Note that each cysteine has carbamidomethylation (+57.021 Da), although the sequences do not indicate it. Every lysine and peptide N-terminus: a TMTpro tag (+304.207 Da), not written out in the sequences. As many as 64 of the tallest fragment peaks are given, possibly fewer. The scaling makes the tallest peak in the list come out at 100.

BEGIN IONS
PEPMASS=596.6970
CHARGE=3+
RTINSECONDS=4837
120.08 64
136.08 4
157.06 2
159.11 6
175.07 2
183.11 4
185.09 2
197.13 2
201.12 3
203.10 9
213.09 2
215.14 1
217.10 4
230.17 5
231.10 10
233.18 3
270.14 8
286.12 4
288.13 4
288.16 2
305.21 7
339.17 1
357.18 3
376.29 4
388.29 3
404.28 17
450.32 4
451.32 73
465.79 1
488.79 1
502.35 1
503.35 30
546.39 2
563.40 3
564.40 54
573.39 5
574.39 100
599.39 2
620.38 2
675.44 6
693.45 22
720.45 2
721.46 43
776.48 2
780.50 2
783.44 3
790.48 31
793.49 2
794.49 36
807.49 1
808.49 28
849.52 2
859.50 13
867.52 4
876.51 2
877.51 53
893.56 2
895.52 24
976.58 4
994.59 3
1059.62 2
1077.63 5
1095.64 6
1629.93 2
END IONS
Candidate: VVAFSSVTELK
Assignment confidence: 99%
PTMs: only the fixed ones
Theoretical neutral mass: 1787.0690 Da
Precursor mass error: +0.1 ppm
Bond coverage: 10 of 10
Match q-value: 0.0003
Protein: ATP-dependent 6-phosphofructokinase, liver type (Pfkl, P30835)
Organism: Rattus norvegicus
Precursor neutral mass: 1787.069 Da
Interpreted peaks: {"y1": 451.32, "y2": 564.40, "y3": 693.45, "y4": 794.49, "y5": 893.56, "b1": 404.28, "b2": 503.35, "b3": 574.39, "b4": 721.46, "b5": 808.49, "b6": 895.52, "b7": 994.59, "b8": 1095.64, "y3-H2O": 675.44, "y4-H2O": 776.48, "b5-H2O": 790.48, "b6-H2O": 877.51, "b7-H2O": 976.58, "b8-H2O": 1077.63, "a1": 376.29, "a3": 546.39, "a5": 780.50, "a6": 867.52, "int(SS-H2O)": 157.06, "int(SS)": 175.07, "int(VT-H2O)": 183.11, "int(VT)": 201.12, "int(TE-CO)": 203.10, "int(TE-H2O)": 213.09, "int(TE)": 231.10, "int(SVT-H2O)": 270.14, "int(SVT)": 288.16, "Imm-F": 120.08, "whole tag": 305.21}

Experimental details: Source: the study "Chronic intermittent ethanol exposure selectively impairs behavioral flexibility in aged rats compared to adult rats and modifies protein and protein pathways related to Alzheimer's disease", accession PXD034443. The sample is from Rattus norvegicus. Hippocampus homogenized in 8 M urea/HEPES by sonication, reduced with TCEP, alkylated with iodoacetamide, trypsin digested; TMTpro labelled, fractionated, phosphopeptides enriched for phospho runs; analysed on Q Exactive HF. Conditions of this sample: material: hippocampus; time: aged (70 weeks old at start); tmt mix: ethanol gavage and water gavage rats; fraction: 15. Proteins were subjected to digestion with trypsin. Acquired on Q Exactive HF.